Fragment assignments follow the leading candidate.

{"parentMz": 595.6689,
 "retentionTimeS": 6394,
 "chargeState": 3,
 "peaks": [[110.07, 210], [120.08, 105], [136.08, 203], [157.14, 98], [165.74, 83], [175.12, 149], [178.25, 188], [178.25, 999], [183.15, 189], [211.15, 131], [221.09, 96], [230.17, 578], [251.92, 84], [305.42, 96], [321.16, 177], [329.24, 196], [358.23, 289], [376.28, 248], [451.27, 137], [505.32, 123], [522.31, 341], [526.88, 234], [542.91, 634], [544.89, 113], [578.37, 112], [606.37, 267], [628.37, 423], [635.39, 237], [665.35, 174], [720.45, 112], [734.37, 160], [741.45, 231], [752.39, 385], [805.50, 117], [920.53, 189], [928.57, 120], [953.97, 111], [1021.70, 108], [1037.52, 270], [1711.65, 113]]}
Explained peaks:
175.12 y1 +R
451.27 y3 +LY
522.31 y4 +A
635.39 y5 +I
805.50 y7 +GL
920.53 y8 +D
358.23 b1 +[TMT6plex]-Q
665.35 b4 +YSG
752.39 b5 +S
1037.52 b8 +IDG
321.16 y2-NH3
734.37 b5-H2O
136.08 immonium Y
230.17 tag ion
Peptide call: [TMT6plex]-QYSGSIDGLIALYR - 0.99
Elemental formula: C78[13C]4H130N19[15N]O24
Error: +9.9 ppm
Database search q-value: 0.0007
From protein: DNA binding domain protein, excisionase family (Dhaf_4561, B8FWR4)
Protein positions: 132-145
Organism: Desulfitobacterium hafniense
Observed mass: 1783.985 Da
Order not shown by the fragments: Y2-G4, L12-Y13

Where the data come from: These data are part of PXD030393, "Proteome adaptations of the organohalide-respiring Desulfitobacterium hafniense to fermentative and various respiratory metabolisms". The sample comes from Desulfitobacterium hafniense DCB-2. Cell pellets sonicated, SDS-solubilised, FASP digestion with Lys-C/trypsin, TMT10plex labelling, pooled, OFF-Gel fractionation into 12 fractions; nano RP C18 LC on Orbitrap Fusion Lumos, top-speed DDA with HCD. Sample conditions: strain: DCB-2; material: cells; extract: OFF-Gel peptide fraction; fraction: 05. The protease here was trypsin. Spectra were acquired by HCD fragmentation; the instrument was Orbitrap Fusion Lumos.